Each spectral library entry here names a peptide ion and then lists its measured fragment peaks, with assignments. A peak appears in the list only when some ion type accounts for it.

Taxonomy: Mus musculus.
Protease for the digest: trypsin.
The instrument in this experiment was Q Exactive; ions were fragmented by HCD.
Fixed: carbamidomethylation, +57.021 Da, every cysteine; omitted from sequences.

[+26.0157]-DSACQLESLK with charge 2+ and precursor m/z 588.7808
84.044 76 imm E-18
84.081 190 imm K-17
86.097 705 imm L/I
88.039 44 imm D
101.071 64 imm Q
114.055 84 a1
129.102 219 y1-18
130.086 195 y1-17
131.081 39 int. SA-28
133.042 271 imm C(cam)
141.065 79 int. SA-18
142.049 38 b1
147.112 408 y1
159.076 37 int. SA
173.128 62 int. SL-28
183.112 80 int. SL-18
201.086 999 a2
201.122 143 int. SL
211.070 948 b2-18
215.139 31 int. LE-28
225.123 33 int. LE-18
229.081 583 b2
232.074 59 int. AC
242.149 50 int. QL
243.133 35 int. LE
260.196 119 y2
272.123 66 a3
282.108 337 b3-18
289.095 265 int. CQ
300.118 190 b3
312.154 38 int. LES-18
330.165 40 int. LES
347.228 400 y3
360.132 80 int. ACQ
371.191 53 int. QLE
402.180 98 int. CQL
430.712 42 y7-17(2+)
439.224 38 y7(2+)
442.139 50 b4-18
458.260 111 y4-18
460.148 68 b4
473.216 37 int. ACQL
476.270 265 y4
531.222 49 int. CQLE
699.402 63 y6-18
700.385 207 y6-17
717.412 228 y6
859.431 33 y7-18
860.413 57 y7-17
877.441 483 y7
931.451 35 y8-17
948.476 377 y8
Match probability: 0.85

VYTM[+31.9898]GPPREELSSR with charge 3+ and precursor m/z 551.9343
127.086 53 int. GP-28
136.075 969 imm Y
155.081 60 int. GP
158.092 111 y1-17
175.118 195 y1
201.123 34 int. LS
235.143 431 a2
237.090 38 int. TM[+31.9898]-28
237.123 29 int. YT-28
247.073 34 int. TM[+31.9898]-18
247.108 46 int. YT-18
262.151 39 y2
263.138 80 b2
265.085 61 int. TM[+31.9898]
265.117 74 int. YT
322.106 38 int. TM[+31.9898]G
332.156 38 y3-17
349.182 39 y3
462.266 91 y4
527.268 47 y9-17(2+)
535.781 71 y9(2+)
555.784 32 y10-17(2+)
564.292 281 y10(2+)
591.307 37 y5
645.807 241 y11(2+)
687.324 35 y12-18(2+)
687.823 62 b12-18(2+)
696.330 999 y12(2+)
720.346 43 y6
768.858 125 y13-18(2+)
777.860 340 y13(2+)
859.426 119 y7-17
956.468 55 y8-17
1110.551 62 y10-17
Match probability: 0.90